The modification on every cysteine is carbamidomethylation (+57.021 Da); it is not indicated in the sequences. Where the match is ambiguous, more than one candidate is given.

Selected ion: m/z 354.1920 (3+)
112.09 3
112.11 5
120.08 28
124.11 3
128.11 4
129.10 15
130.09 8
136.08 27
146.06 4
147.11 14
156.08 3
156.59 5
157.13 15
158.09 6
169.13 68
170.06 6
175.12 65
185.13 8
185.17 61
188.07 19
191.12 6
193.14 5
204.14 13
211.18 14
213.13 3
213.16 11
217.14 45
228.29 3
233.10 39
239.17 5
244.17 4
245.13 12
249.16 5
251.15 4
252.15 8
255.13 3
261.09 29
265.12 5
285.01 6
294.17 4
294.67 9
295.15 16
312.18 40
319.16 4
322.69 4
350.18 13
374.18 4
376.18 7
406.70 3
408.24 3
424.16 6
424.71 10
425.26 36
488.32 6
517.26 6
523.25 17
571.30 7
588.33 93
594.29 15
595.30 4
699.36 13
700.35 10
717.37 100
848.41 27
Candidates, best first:
#1 VLMEYIHR 0.99
Chemical formula: C48H77N13O12S
Precursor mass error: +0.6 ppm
Intensity explained: 66%
Cleavages seen: 6 of 7
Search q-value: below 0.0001
Protein: Ribosomal protein L19 (RpL19, Q5UAR9)
Precursor neutral mass: 1059.554 Da
Residues the ladder does not order: V1-L2
What each peak is: y5 = 717.37, y4 = 588.33, y1 = 175.12, a2 = 185.17, internal LM-CO = 217.14, y2 = 312.18, internal ME-CO = 233.10, y3 = 425.26, internal ME = 261.09, immonium Y = 136.08, y6 = 848.41, y2-NH3 = 295.15, y5-H2O++ = 350.18, y5-H2O = 699.36, internal LM = 245.13, b2 = 213.16, y6++ = 424.71, y4++ = 294.67, y4-NH3 = 571.30, y1-NH3 = 158.09, internal MEY = 424.16, y2++ = 156.59, internal LME = 374.18, internal IH = 251.15, y3++ = 213.13, y3-NH3 = 408.24, immonium R-NH3 = 112.09

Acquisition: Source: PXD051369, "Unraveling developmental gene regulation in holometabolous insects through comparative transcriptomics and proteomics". The sample under study is from Bombyx mori. Conditions of this sample: material: whole animal; time: pupa, day 3 post-pupation; stage: pupa. Proteins were proteolysed with trypsin. These are HCD spectra acquired on Orbitrap Exploris 480.